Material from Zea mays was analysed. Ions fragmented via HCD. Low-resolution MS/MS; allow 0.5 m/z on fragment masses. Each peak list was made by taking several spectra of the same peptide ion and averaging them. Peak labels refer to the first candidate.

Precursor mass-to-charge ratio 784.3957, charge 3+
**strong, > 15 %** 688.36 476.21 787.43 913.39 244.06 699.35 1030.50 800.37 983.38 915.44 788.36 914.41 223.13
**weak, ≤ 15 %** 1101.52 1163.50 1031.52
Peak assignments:
- 476.21: y_5
- 688.36: y_7
- 787.43: y_8
- 915.44: y_9
- 1030.50: y_10
- 1101.52: y_11
- 800.37: b_7
- 913.39: b_8
- 1163.50: b_10
- 983.38: b_9-NH3
- 788.36: y_8 13C
- 914.41: b_8 13C
- 1031.52: y_10 13C
Best match: KLEEENGLSYSADQVLVSNGAK - probable
PTMs: none
Formula: C100H163N27O38
Share of listed intensity explained: 85%